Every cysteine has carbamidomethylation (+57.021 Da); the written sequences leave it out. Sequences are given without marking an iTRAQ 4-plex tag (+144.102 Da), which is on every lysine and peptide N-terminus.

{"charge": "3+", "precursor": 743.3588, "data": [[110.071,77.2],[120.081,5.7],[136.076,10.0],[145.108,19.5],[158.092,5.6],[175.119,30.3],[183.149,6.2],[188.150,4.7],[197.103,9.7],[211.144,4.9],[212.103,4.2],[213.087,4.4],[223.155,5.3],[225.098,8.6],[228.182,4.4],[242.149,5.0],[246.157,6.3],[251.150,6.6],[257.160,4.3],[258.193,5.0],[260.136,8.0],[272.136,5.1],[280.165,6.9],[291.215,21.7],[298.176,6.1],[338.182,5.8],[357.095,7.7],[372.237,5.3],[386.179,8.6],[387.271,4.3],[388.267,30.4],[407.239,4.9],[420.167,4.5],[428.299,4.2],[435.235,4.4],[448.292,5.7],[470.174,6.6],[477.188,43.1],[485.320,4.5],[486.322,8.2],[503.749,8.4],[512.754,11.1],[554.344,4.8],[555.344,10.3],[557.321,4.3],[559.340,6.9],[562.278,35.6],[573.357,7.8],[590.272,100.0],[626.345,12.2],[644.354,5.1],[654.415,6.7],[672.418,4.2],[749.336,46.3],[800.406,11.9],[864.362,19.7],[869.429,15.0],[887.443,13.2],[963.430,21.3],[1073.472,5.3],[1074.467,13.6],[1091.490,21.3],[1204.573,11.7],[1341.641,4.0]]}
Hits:
* DCGIPLSHLQVDGGMTNNR	near certain
Modified residues: only the fixed ones
Formula: C88[13C]3H150N29[15N]O31S2
Theoretical neutral mass: 2227.0596 Da
Precursor error: -2.2 ppm
Backbone bonds with an ion: 12 of 18
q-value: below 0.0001
Protein: Glycerol kinase 2 (Gk2, Q9WU65)
Location: 414-432
Taxon: Mus musculus
Neutral mass: 2227.055 Da
Residues the ladder does not order: P5-L6, G13-N18
Labelled peaks:
H immonium 110.071
tag ion 145.108
y1-NH3 158.092
y1 175.119
internal IP-CO 183.149
internal SH-CO 197.103
internal IP 211.144
internal HL-CO 223.155
internal SH 225.098
internal LQ 242.149
internal HL 251.150
b1 260.136
y2-NH3 272.136
internal PLS-H2O 280.165
internal PLS 298.176
internal LSH 338.182
y3-NH3 386.179
b2 420.167
internal PLSH 435.235
b3 477.188
b8-H2O++ 503.749
b8++ 512.754
a4 562.278
b4 590.272
y7 749.336
b6 800.406
y8 864.362
b7-H2O 869.429
b7 887.443
y9 963.430
y10-H2O 1073.472
y10-NH3 1074.467
y10 1091.490
y11 1204.573
y12 1341.641

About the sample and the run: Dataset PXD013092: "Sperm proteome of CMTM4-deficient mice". Material from Mus musculus was analysed. Sample details: material: sperm; itraq mix: Cmtm4 knockout and wild type. The peptides come from proteins digested with trypsin. Mass spectrometer: Q Exactive.